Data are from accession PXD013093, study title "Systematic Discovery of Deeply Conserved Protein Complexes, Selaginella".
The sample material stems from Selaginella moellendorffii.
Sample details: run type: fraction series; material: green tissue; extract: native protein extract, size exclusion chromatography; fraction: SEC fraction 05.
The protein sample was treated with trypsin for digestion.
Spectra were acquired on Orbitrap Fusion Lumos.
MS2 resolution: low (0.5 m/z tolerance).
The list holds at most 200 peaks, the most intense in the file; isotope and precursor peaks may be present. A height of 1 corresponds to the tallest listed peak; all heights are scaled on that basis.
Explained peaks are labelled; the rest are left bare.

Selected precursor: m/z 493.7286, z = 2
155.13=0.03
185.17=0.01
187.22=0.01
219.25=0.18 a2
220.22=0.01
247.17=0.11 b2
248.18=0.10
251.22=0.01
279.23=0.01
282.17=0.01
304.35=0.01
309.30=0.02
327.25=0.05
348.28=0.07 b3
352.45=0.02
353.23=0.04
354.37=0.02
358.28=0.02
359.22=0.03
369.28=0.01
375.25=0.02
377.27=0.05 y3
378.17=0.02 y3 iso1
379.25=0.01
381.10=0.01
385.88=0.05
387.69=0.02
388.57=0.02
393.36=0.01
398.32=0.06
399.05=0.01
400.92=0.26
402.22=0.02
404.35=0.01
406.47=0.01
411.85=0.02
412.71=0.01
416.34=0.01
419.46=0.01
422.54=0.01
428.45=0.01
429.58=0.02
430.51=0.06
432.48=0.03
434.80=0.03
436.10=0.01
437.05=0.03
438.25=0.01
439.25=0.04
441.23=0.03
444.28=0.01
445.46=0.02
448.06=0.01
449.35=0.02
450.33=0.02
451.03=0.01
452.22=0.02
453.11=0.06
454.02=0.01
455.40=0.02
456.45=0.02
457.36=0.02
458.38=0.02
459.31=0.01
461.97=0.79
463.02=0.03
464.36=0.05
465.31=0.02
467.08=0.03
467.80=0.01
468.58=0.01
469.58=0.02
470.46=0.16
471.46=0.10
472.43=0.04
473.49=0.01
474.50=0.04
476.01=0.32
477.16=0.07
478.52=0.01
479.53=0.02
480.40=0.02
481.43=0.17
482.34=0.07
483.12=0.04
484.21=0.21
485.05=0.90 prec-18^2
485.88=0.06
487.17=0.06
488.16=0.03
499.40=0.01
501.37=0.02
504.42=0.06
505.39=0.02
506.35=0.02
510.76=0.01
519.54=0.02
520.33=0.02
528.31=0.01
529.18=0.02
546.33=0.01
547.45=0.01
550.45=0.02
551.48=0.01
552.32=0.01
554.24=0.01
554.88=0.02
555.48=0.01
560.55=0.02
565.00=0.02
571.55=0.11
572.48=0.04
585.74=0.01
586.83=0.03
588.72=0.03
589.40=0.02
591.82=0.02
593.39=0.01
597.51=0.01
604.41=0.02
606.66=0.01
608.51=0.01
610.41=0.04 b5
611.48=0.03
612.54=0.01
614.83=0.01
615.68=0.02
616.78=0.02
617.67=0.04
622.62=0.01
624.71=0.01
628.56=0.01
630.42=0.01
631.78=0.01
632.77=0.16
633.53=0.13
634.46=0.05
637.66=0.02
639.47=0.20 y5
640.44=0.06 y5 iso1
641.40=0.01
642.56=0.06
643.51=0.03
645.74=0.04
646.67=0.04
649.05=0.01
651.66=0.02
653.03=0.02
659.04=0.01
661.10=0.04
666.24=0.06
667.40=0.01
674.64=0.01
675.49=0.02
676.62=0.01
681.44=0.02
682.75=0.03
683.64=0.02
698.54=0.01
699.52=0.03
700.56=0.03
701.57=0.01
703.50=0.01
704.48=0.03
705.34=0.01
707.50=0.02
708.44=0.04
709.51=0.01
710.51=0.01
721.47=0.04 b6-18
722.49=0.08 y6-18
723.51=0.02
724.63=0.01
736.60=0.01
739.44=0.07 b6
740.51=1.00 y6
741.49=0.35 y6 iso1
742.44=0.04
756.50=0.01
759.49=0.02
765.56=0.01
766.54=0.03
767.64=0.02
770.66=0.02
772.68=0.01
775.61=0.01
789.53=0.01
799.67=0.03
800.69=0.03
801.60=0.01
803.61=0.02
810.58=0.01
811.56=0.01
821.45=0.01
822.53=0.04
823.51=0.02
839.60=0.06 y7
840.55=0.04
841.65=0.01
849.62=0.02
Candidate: M[Oxidation]VTFDETK (99%)
Modifications: oxidation on M1
Molecular formula: C42H67N9O16S
Precursor mass error: -0.0 ppm
Bond coverage: 5 of 7
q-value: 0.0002
Stretches of unproven order: F4-D5, T7-K8